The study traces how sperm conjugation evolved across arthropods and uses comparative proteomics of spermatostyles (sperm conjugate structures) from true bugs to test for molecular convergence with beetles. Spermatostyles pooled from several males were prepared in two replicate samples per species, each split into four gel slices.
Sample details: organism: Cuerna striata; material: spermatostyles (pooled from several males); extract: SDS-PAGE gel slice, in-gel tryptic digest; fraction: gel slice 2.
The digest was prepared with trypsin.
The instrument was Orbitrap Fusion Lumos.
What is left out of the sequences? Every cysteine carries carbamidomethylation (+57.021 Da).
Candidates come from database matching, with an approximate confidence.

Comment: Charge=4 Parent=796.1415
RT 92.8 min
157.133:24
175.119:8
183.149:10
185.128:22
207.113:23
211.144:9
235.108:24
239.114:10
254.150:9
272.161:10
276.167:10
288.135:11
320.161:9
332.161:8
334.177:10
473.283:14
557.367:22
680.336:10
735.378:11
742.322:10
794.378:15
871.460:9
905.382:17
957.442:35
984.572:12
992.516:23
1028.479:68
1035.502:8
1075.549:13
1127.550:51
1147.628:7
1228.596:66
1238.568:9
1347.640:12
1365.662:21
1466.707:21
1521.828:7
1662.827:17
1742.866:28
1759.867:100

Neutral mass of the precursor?
Result 3180.537 Da; calc: (m/z − 1.00728) × 4.

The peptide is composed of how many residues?
28 amino acid residues.

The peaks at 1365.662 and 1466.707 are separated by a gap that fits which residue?
The peaks are 101.045 apart, matching threonine (T) with residue mass 101.048.

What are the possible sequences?
1. LASFVYGVMSHTEPPVTHTVAYNFQETR 0.99

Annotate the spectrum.
mz,ion
175.119,y1
276.167,y2
680.336,y5
794.378,y6
957.442,y7
1028.479,y8
1127.550,y9
1228.596,y10
1365.662,y11
1466.707,y12
1662.827,y14
1759.867,y15
185.128,b2
272.161,b3
332.161,y5-NH3++
1347.640,y11-H2O
254.150,b3-H2O
157.133,a2
207.113,int(SF-CO)
235.108,int(SF)
239.114,int(HT)
320.161,int(VYG)
334.177,int(SFV)

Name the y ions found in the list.
y1, y2, y5, y6, y7, y8, y9, y10, y11, y12, y14 and y15.

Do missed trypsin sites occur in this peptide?
No missed sites.

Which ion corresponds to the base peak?
That's y15 at m/z 1759.867, in other words the last 15 residues (PPVTHTVAYNFQETR), charge 1+.

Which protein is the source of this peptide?
Thioredoxin domain-containing protein (g.19013, A0A1B6F5V9, Cuerna arida), residues 282 to 309; it is shared, with other genes numbering 1.